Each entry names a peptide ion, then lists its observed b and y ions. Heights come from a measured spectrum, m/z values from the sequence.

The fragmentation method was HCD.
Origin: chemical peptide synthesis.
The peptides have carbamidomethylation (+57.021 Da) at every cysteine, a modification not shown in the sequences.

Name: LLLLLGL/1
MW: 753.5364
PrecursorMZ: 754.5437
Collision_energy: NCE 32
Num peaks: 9
189.123 20 y2
227.175 709 b2
302.207 50 y3
340.259 999 b3
415.292 30 y4
453.344 300 b4
528.376 10 y5
566.428 20 b5
623.449 30 b6

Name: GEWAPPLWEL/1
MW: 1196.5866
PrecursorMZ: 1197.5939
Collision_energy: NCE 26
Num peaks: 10
373.151 20 b3
444.188 20 b4
541.241 40 b5
657.361 20 y5
751.377 80 b7
754.413 999 y6
825.451 60 y7
937.457 140 b8
1011.530 10 y8
1066.499 60 b9

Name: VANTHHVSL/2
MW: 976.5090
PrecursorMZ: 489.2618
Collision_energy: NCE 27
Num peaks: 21
132.102 110 y1
171.113 589 b2
219.134 849 y2
285.156 110 b3
318.202 70 y3
330.664 180 b6++
347.188 20 y6++
380.198 450 b7++
386.203 70 b4
404.209 559 y7++
423.714 999 b8++
439.728 939 y8++
455.261 220 y4
523.262 90 b5
592.320 250 y5
660.321 769 b6
693.368 260 y6
759.390 569 b7
807.411 839 y7
846.422 70 b8
878.448 460 y8

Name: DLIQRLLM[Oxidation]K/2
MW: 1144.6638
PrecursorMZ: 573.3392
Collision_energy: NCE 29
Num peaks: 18
147.113 478 y1
229.118 434 b2
294.148 434 y2
342.202 261 b3
402.742 87 y6++
407.232 87 y3
426.769 43 b7++
459.284 565 y7++
500.286 130 b8++
515.826 999 y8++
520.316 87 y4
626.362 87 b5
676.417 130 y5
739.446 174 b6
804.476 348 y6
852.530 478 b7
917.560 217 y7
999.566 261 b8

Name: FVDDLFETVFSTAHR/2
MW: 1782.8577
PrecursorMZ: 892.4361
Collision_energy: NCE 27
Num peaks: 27
175.119 150 y1
247.144 270 b2
312.178 150 y2
362.171 130 b3
383.215 150 y3
477.198 450 b4
484.263 160 y4
571.295 380 y5
590.282 280 b5
597.799 40 y10++
654.341 100 y11++
711.854 60 y12++
718.363 869 y6
737.350 120 b6
769.368 160 y13++
817.432 450 y7
818.902 50 y14++
866.393 90 b7
918.479 769 y8
967.441 40 b8
1047.522 889 y9
1066.509 30 b9
1194.590 999 y10
1307.674 140 y11
1422.701 90 y12
1537.728 230 y13
1609.753 20 b14

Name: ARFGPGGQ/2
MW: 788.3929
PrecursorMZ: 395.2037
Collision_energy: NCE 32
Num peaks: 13
147.076 699 y1
204.098 280 y2
228.146 340 b2
261.119 50 y3
265.148 30 b5++
293.658 60 b6++
322.169 80 b7++
358.172 200 y4
375.214 90 b3
432.235 839 b4
562.262 200 y6
586.310 799 b6
643.331 999 b7

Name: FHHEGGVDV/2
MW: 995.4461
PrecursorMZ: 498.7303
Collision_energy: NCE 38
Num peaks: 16
118.086 819 y1
233.113 909 y2
276.122 40 b4++
285.135 669 b2
304.632 130 b5++
333.143 320 b6++
382.677 70 b7++
422.194 749 b3
440.191 130 b8++
551.236 210 b4
608.258 100 b5
665.279 999 b6
712.326 20 y7
764.347 170 b7
849.385 20 y8
879.374 130 b8

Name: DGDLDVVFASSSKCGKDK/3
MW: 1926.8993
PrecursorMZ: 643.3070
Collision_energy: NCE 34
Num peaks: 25
147.113 470 y1
173.056 460 b2
262.140 220 y2
288.083 999 b3
401.167 90 b4
447.256 80 y4
455.227 70 y8++
498.743 160 y9++
516.194 90 b5
534.261 210 y10++
607.287 180 y5
607.795 669 y11++
615.262 40 b6
657.330 490 y12++
706.864 260 y13++
735.382 140 y6
764.377 450 y14++
820.919 160 y15++
822.414 130 y7
878.433 50 y16++
909.446 170 y8
996.478 420 y9
1067.515 450 y10
1214.583 400 y11
1313.652 70 y12

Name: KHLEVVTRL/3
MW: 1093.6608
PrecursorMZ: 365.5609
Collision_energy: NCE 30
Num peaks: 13
132.102 50 y1
244.663 40 y4++
254.648 70 b4++
266.161 130 b2
288.203 60 y2
304.182 40 b5++
379.245 90 b3
389.251 999 y3
488.319 919 y4
508.288 170 b4
587.388 250 y5
607.356 140 b5
716.430 50 y6

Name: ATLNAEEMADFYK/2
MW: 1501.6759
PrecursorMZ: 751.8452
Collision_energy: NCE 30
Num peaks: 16
147.113 160 y1
173.092 400 b2
286.176 30 b3
310.176 310 y2
400.219 180 b4
457.245 470 y3
471.256 150 b5
572.271 400 y4
643.309 470 y5
665.803 30 y11++
774.349 529 y6
903.392 779 y7
1032.434 999 y8
1103.471 909 y9
1217.514 919 y10
1330.598 210 y11

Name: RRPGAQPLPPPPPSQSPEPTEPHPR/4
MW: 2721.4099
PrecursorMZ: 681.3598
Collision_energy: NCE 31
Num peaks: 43
175.119 40 y1
253.645 30 y4++
255.149 20 b7+++
272.172 120 y2
292.844 320 b8+++
325.195 999 b9+++
333.693 80 b6++
357.545 480 b10+++
382.220 10 b7++
389.896 240 b11+++
409.231 20 y3
417.217 400 y7++
422.247 90 b12+++
438.762 749 b8++
454.598 10 b13+++
483.609 40 b14+++
487.288 130 b9++
506.283 300 y4
526.295 20 b15+++
530.265 250 y9++
535.815 260 b10++
555.306 110 b16+++
573.781 100 y10++
584.341 480 b11++
632.867 140 b12++
635.326 60 y5
681.326 619 y12++
724.910 210 b14++
736.374 80 y6
778.379 50 y14++
788.939 250 b15++
826.905 20 y15++
832.455 400 b16++
833.426 789 y7
945.503 180 b18++
962.469 80 y8
1059.522 569 y9
1109.074 30 b21++
1146.554 140 y10
1274.612 20 y11
1361.644 40 y12
1458.697 70 y13
1555.750 30 y14

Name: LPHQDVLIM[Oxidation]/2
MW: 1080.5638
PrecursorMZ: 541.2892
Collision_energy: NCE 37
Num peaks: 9
166.053 999 y1
211.144 10 b2
279.137 240 y2
348.203 60 b3
476.262 40 b4
591.289 100 b5
690.357 410 b6
803.441 240 b7
916.525 20 b8

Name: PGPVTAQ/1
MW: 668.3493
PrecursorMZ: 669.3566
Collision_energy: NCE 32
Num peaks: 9
147.076 200 y1
155.081 270 b2
252.134 230 b3
319.161 140 y3
351.203 999 b4
452.250 190 b5
515.282 350 y5
523.287 300 b6
572.304 90 y6

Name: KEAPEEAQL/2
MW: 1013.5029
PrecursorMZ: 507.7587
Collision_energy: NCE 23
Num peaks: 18
132.102 470 y1
258.145 30 b2
260.160 260 y2
278.142 10 b5++
329.182 509 b3
331.198 90 y3
342.664 180 b6++
378.182 539 b7++
426.235 20 b4
442.211 310 b8++
460.240 30 y4
555.277 240 b5
589.283 10 y5
684.320 999 b6
686.336 320 y6
755.357 929 b7
757.373 40 y7
883.416 979 b8